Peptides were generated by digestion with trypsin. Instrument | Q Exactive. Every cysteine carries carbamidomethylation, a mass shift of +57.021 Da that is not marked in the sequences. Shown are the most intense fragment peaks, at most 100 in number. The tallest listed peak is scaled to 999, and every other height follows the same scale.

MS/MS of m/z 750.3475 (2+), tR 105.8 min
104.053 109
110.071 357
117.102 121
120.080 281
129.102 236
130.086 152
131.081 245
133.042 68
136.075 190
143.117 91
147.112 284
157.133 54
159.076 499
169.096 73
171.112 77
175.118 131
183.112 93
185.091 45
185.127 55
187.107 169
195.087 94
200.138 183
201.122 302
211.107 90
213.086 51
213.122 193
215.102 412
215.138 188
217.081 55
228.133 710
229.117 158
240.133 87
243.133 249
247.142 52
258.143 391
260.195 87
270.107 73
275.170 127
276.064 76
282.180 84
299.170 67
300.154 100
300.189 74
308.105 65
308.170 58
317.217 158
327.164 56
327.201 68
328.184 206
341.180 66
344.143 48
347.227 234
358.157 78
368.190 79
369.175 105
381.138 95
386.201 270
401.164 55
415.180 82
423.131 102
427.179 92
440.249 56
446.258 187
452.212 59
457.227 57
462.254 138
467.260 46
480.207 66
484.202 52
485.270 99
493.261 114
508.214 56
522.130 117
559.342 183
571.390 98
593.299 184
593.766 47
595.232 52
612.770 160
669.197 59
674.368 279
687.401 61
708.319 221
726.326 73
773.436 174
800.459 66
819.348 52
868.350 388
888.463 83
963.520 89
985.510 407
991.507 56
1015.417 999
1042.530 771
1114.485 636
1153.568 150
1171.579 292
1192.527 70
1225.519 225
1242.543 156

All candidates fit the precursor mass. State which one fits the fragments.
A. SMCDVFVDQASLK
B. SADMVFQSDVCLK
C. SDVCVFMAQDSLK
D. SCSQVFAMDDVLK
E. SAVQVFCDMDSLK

Which one? E, SAVQVFCDMDSLK.

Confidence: near certain, 99%
What each peak is: 104.053 Imm-M, 120.080 Imm-F, 129.102 y1-H2O+, 130.086 y1-NH3+, 131.081 a2+, 133.042 Imm-C(cam), 147.112 y1+, 159.076 b2+, 240.133 b3-H2O+, 258.143 b3+, 260.195 y2+, 299.170 int(AVQ), 327.201 int(VQV), 347.227 y3+, 368.190 b4-H2O+, 369.175 b4-NH3+, 386.201 b4+, 423.131 int(FCD), 462.254 y4+, 467.260 b5-H2O+, 485.270 b5+, 508.214 y8++, 522.130 int(CDMD), 593.299 y5+, 612.770 y10-H2O++, 708.319 y6+, 868.350 y7+, 1015.417 y8+, 1114.485 y9+, 1225.519 y10-NH3+, 1242.543 y10+